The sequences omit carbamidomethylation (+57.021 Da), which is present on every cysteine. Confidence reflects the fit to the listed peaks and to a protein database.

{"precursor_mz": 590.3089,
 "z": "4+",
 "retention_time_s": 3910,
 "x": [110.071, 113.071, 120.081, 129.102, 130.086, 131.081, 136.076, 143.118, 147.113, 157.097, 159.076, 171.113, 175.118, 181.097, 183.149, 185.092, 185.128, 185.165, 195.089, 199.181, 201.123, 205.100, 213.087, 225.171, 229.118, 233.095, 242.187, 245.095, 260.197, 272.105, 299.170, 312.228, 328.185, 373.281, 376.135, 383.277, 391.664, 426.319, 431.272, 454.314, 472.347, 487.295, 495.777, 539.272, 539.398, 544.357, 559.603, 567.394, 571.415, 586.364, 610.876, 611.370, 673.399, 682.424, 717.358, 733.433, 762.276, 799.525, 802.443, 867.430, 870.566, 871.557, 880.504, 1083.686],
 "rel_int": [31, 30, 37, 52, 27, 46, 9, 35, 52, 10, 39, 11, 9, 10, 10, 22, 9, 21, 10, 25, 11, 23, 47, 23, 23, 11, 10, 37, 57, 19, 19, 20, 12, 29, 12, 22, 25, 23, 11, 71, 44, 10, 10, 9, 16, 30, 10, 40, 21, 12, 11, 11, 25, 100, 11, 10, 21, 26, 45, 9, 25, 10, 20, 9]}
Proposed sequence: RLLALDPMM(+15.99)EQEIEEIRQK 60%; else RLLALDPM(+15.99)MEQEIEEIRQK 35%
Protein's organism: Homo sapiens
Precursor neutral mass: 2357.206 Da
Peak annotations under the best match: 147.113 = y1 | 431.272 = y3 | 544.357 = y4 | 673.399 = y5 | 802.443 = y6 | 559.603 = y13+++ | 383.277 = b3 | 454.314 = b4 | 567.394 = b5 | 682.424 = b6 | 129.102 = y1-H2O | 130.086 = y1-NH3 | 426.319 = a4 | 376.135 = int(PMM(+15.99)) | 762.276 = int(PMM(+15.99)EQE)

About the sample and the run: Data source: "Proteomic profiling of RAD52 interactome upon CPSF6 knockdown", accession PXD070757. The biological material was derived from Homo sapiens. Experimental condition: strain: HEK293T; material: cells; genotype: control shRNA; treatment: RAD52-FLAG bait; extract: anti-FLAG immunoprecipitation. Digested with trypsin. Instrument = Q Exactive; fragmentation = HCD.